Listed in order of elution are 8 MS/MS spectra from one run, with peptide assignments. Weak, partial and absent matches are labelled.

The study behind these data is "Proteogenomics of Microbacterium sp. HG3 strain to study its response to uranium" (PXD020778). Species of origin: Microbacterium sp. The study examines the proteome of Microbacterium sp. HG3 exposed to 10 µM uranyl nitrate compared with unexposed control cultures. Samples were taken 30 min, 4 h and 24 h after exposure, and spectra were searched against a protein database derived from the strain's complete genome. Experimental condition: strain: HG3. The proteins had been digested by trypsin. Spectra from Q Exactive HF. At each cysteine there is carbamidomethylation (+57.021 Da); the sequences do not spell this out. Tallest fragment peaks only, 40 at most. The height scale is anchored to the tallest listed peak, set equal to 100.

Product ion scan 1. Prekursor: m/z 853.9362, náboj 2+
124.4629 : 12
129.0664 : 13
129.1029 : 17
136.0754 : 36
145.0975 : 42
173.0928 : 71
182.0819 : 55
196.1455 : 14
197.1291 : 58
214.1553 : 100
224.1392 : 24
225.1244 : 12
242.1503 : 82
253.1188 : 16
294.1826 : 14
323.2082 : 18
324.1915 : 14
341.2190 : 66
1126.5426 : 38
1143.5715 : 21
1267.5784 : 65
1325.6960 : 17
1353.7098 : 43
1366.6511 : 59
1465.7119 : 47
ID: QLVVSSERDEPITAY
Probability correct: 0.99
Fragment annotation:
124.4629 : 12 <none>
129.0664 : 13 <none>
129.1029 : 17 <none>
136.0754 : 36 <Y immonium>
145.0975 : 42 <internal-TA-CO>
173.0928 : 71 <internal-TA>
182.0819 : 55 <y1+>
196.1455 : 14 <none>
197.1291 : 58 <none>
214.1553 : 100 <a2+>
224.1392 : 24 <b2-H2O+>
225.1244 : 12 <b2-NH3+>
242.1503 : 82 <b2+>
253.1188 : 16 <y2+>
294.1826 : 14 <none>
323.2082 : 18 <b3-H2O+>
324.1915 : 14 <b3-NH3+>
341.2190 : 66 <b3+>
1126.5426 : 38 <b10-NH3+>
1143.5715 : 21 <b10+>
1267.5784 : 65 <y11+>
1325.6960 : 17 <none>
1353.7098 : 43 <b12+>
1366.6511 : 59 <y12+>
1465.7119 : 47 <y13+>

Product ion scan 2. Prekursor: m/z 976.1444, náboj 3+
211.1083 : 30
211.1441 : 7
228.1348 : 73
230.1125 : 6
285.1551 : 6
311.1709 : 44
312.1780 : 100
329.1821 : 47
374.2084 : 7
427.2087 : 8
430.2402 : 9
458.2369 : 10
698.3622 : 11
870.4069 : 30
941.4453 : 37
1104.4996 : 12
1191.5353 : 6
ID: VQTFPLYLSKEEANNSYAGDTAVDHR isolated at M+1
Probability correct: 0.85
Alternatives: something else (prob. 0.15)
Fragment annotation:
211.1083 : 30 <b2-NH3+>
211.1441 : 7 <internal-PL>
228.1348 : 73 <b2+>
230.1125 : 6 <internal-QT>
285.1551 : 6 <none>
311.1709 : 44 <b3-H2O+>
312.1780 : 100 <y2+>
329.1821 : 47 <b3+>
374.2084 : 7 <internal-PLY>
427.2087 : 8 <y3+>
430.2402 : 9 <none>
458.2369 : 10 <b4-H2O+>
698.3622 : 11 <y6+>
870.4069 : 30 <y8+>
941.4453 : 37 <y9+>
1104.4996 : 12 <y10+>
1191.5353 : 6 <y11+>

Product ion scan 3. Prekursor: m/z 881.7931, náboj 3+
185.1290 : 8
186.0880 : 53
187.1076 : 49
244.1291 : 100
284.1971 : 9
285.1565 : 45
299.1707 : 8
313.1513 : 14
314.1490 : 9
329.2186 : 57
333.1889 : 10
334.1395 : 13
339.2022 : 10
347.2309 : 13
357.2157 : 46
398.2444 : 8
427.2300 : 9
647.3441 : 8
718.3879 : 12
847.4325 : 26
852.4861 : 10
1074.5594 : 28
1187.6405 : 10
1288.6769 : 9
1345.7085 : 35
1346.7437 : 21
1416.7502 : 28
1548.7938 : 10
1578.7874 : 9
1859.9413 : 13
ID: SVGIIANQPSQMAGTLNIEAGEKASR isolated at M+1
Probability correct: 0.95
Fragment annotation:
185.1290 : 8 <internal-IA>
186.0880 : 53 <internal-AN>
187.1076 : 49 <b2+>
244.1291 : 100 <b3+>
284.1971 : 9 <internal-GII>
285.1565 : 45 <none>
299.1707 : 8 <internal-IAN>
313.1513 : 14 <internal-QPS>
314.1490 : 9 <internal-ANQ>
329.2186 : 57 <a4+>
333.1889 : 10 <y3+>
334.1395 : 13 <none>
339.2022 : 10 <b4-H2O+>
347.2309 : 13 <none>
357.2157 : 46 <b4+>
398.2444 : 8 <none>
427.2300 : 9 <internal-IANQ>
647.3441 : 8 <y6+>
718.3879 : 12 <y7+>
847.4325 : 26 <y8+>
852.4861 : 10 <none>
1074.5594 : 28 <y10+>
1187.6405 : 10 <y11+>
1288.6769 : 9 <y12+>
1345.7085 : 35 <y13+>
1346.7437 : 21 <none>
1416.7502 : 28 <y14+>
1548.7938 : 10 <none>
1578.7874 : 9 <none>
1859.9413 : 13 <y18+>

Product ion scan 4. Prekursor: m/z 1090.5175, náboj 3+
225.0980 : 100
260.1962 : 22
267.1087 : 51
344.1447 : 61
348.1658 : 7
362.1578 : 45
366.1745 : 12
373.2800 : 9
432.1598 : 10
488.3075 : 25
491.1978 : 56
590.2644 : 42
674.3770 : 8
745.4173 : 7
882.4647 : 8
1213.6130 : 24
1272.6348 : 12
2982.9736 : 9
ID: SHHEVGTGGQQEINYRFDTMVHAADDILK isolated at M+1
Probability correct: 0.40
Alternatives: SHHEVGTGGQQEIN[+0.9840]YRFDTMVHAADDILK (prob. 0.25); SHHEVGTGGQQ[+0.9840]EINYRFDTMVHAADDILK (prob. 0.10); SHHEVGTGGQ[+0.9840]QEINYRFDTMVHAADDILK (prob. 0.10)
The 1 Da shift has two readings: isotope or deamidation.
Fragment annotation for the leading candidate:
225.0980 : 100 <b2+>
260.1962 : 22 <y2+>
267.1087 : 51 <internal-HE>
344.1447 : 61 <b3-H2O+>
348.1658 : 7 <internal-HEV-H2O>
362.1578 : 45 <b3+>
366.1745 : 12 <internal-HEV>
373.2800 : 9 <y3+>
432.1598 : 10 <none>
488.3075 : 25 <y4+>
491.1978 : 56 <b4+>
590.2644 : 42 <b5+>
674.3770 : 8 <y6+>
745.4173 : 7 <none>
882.4647 : 8 <y8+>
1213.6130 : 24 <y11+>
1272.6348 : 12 <none>
2982.9736 : 9 <none>

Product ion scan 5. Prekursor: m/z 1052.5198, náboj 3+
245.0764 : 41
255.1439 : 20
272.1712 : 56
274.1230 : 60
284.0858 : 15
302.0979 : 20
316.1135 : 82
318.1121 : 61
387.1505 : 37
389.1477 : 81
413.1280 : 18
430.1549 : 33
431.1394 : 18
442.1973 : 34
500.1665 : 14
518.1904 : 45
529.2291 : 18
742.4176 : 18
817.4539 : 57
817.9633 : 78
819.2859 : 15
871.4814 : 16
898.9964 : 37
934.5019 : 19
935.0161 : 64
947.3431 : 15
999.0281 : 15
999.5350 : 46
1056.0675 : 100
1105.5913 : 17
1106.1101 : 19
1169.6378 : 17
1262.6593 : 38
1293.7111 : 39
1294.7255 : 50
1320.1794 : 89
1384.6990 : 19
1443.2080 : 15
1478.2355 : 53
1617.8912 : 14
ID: AMADENGEQVLEAYPSRPVQVQ[+0.9840]GLNSVPR
Probability correct: 0.35
Alternatives: AMADENGEQVLEAYPSRPVQ[+0.9840]VQGLNSVPR (prob. 0.35); AMADENGEQ[+0.9840]VLEAYPSRPVQVQGLNSVPR (prob. 0.05); something else (prob. 0.25)
These differ only in where the modification sits.
Fragment annotation for the leading candidate:
245.0764 : 41 <internal-DE>
255.1439 : 20 <y2-NH3+>
272.1712 : 56 <y2+>
274.1230 : 60 <b3+>
284.0858 : 15 <none>
302.0979 : 20 <none>
316.1135 : 82 <internal-ADE>
318.1121 : 61 <internal-MAD>
387.1505 : 37 <none>
389.1477 : 81 <b4+>
413.1280 : 18 <none>
430.1549 : 33 <internal-ADEN>
431.1394 : 18 <none>
442.1973 : 34 <none>
500.1665 : 14 <none>
518.1904 : 45 <b5+>
529.2291 : 18 <none>
742.4176 : 18 <y7+>
817.4539 : 57 <none>
817.9633 : 78 <y15++>
819.2859 : 15 <none>
871.4814 : 16 <none>
898.9964 : 37 <none>
934.5019 : 19 <none>
935.0161 : 64 <y17++>
947.3431 : 15 <none>
999.0281 : 15 <none>
999.5350 : 46 <y18++>
1056.0675 : 100 <y19++>
1105.5913 : 17 <y20++>
1106.1101 : 19 <none>
1169.6378 : 17 <y21++>
1262.6593 : 38 <y23++>
1293.7111 : 39 <none>
1294.7255 : 50 <y12+>
1320.1794 : 89 <none>
1384.6990 : 19 <none>
1443.2080 : 15 <none>
1478.2355 : 53 <none>
1617.8912 : 14 <y15-NH3+>

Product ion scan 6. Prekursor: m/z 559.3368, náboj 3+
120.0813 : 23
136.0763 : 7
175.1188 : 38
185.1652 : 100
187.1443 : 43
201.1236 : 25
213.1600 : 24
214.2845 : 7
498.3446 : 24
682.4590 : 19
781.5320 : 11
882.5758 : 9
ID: IVTIGGDHTVALPLLR isolated at M+1
Probability correct: 0.90
Fragment annotation:
120.0813 : 23 <none>
136.0763 : 7 <none>
175.1188 : 38 <y1+>
185.1652 : 100 <a2+>
187.1443 : 43 <none>
201.1236 : 25 <internal-VT>
213.1600 : 24 <b2+>
214.2845 : 7 <none>
498.3446 : 24 <y4+>
682.4590 : 19 <y6+>
781.5320 : 11 <y7+>
882.5758 : 9 <y8+>

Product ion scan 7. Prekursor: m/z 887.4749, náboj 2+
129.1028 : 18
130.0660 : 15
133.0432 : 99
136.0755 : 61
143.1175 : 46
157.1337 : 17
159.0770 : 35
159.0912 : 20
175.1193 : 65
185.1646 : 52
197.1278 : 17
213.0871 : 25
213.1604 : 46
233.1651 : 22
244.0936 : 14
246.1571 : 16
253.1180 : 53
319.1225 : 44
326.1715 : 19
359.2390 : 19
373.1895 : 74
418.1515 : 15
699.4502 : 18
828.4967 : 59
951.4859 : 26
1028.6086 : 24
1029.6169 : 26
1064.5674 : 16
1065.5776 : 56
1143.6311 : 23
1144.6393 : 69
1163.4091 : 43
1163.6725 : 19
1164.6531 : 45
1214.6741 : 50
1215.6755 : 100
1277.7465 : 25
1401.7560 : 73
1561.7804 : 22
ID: VLCWADSLEGVAILAR isolated at M+1
Probability correct: 0.99
Fragment annotation:
129.1028 : 18 <none>
130.0660 : 15 <none>
133.0432 : 99 <C(cam) immonium>
136.0755 : 61 <none>
143.1175 : 46 <none>
157.1337 : 17 <none>
159.0770 : 35 <none>
159.0912 : 20 <W immonium>
175.1193 : 65 <y1+>
185.1646 : 52 <a2+>
197.1278 : 17 <none>
213.0871 : 25 <none>
213.1604 : 46 <b2+>
233.1651 : 22 <none>
244.0936 : 14 <none>
246.1571 : 16 <y2+>
253.1180 : 53 <none>
319.1225 : 44 <none>
326.1715 : 19 <none>
359.2390 : 19 <y3+>
373.1895 : 74 <b3+>
418.1515 : 15 <internal-CWA>
699.4502 : 18 <y7+>
828.4967 : 59 <y8+>
951.4859 : 26 <none>
1028.6086 : 24 <y10+>
1029.6169 : 26 <y10+ M+1>
1064.5674 : 16 <none>
1065.5776 : 56 <none>
1143.6311 : 23 <y11+>
1144.6393 : 69 <y11+ M+1>
1163.4091 : 43 <none>
1163.6725 : 19 <none>
1164.6531 : 45 <none>
1214.6741 : 50 <y12+>
1215.6755 : 100 <y12+ M+1>
1277.7465 : 25 <none>
1401.7560 : 73 <none>
1561.7804 : 22 <none>

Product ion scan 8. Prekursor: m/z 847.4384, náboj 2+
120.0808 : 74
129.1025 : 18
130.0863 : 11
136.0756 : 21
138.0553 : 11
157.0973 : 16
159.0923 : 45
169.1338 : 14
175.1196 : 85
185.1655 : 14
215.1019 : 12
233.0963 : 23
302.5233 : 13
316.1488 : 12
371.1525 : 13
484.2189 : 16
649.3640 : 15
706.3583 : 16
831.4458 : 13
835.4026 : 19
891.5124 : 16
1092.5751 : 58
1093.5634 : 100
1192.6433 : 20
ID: VDTWVSDAAVFLVDR isolated at M+1
Probability correct: 0.85
Alternatives: something else (prob. 0.15)
Fragment annotation:
120.0808 : 74 <F immonium>
129.1025 : 18 <none>
130.0863 : 11 <none>
136.0756 : 21 <none>
138.0553 : 11 <none>
157.0973 : 16 <none>
159.0923 : 45 <W immonium>
169.1338 : 14 <none>
175.1196 : 85 <y1+>
185.1655 : 14 <none>
215.1019 : 12 <b2+>
233.0963 : 23 <none>
302.5233 : 13 <none>
316.1488 : 12 <b3+>
371.1525 : 13 <none>
484.2189 : 16 <b4-H2O+>
649.3640 : 15 <y5+>
706.3583 : 16 <none>
831.4458 : 13 <none>
835.4026 : 19 <none>
891.5124 : 16 <none>
1092.5751 : 58 <y10+>
1093.5634 : 100 <none>
1192.6433 : 20 <none>